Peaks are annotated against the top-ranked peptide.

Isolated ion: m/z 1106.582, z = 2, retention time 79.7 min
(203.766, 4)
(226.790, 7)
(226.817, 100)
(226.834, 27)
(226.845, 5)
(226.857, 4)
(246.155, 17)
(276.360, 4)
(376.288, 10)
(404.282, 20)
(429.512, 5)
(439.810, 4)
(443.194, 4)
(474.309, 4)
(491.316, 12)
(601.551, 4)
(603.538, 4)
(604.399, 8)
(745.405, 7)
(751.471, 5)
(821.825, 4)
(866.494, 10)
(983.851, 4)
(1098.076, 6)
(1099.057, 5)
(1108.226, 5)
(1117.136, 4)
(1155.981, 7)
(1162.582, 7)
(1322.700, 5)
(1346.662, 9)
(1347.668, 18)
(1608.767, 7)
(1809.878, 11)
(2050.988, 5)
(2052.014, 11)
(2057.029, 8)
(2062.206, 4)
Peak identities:
  246.155 y(2)
  376.288 a(1)
  404.282 b(1)
  491.316 b(2)
  604.399 b(3)
  751.471 b(4)
  866.494 b(5)
  1098.076 precursor-NH3++
  1346.662 y(14)
  1608.767 y(16)
Proposed peptides:
1) [TMTpro]-VSIFDNAGNVISGATTDAR [probable, 90%]
Mods: a TMTpro tag on the N-terminus | Elemental formula: C88[13C]7H155N25[15N]2O33 | Monoisotopic mass: 2211.1456 Da | Intensity explained: 27% | Cleavages seen: 6 of 18 | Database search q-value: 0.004 | Measured neutral mass: 2211.149 Da | Stretches of unproven order: N6-D17, A18-R19

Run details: In terms of species, the sample is from Bdellovibrio bacteriovorus HD100. The sample: strain: HD100 and K-12 MG1655; material: cell pellet; genotype: wild type; medium: Ca/HEPES buffer. Cleaved with trypsin. The data come from Orbitrap Fusion Lumos.